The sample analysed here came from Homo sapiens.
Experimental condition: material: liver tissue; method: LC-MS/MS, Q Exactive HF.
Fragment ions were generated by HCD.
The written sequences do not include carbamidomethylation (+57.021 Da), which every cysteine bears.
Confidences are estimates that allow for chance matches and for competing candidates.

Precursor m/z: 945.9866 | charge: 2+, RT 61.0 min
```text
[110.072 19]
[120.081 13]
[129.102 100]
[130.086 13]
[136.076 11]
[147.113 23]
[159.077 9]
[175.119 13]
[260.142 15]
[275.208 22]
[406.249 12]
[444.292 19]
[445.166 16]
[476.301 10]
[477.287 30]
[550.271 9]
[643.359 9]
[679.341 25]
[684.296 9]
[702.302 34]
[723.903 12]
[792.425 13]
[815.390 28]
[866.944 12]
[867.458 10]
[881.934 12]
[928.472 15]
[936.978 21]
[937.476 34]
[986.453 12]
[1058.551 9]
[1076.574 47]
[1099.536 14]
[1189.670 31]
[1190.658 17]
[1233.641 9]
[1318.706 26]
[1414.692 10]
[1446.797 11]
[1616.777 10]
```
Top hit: SANGDKEIGNIISDAMKK
Conf.: confident, 99%
Elemental formula: C78H135N23O29S | Calculated monoisotopic mass: 1889.9517 Da | Precursor mass error: +3.7 ppm | Intensity explained: 80% | Order not shown by the fragments: S1-A2, N3-D5, G9-N10, S13-D14
Peaks accounted for:
147.113,y1
275.208,y2
406.249,y3
477.287,y4
679.341,y6
792.425,y7
1076.574,y10
1189.670,y11
1318.706,y12
1446.797,y13
723.903,y13(2+)
866.944,y16(2+)
159.077,b2
445.166,b5
702.302,b7
815.390,b8
986.453,b10
1099.536,b11
550.271,b11(2+)
1414.692,b14
1616.777,b16
129.102,y1-18
130.086,y1-17
1058.551,y10-18
684.296,b7-18
936.978,precursor-18(2+)
937.476,precursor-17(2+)
260.142,int MK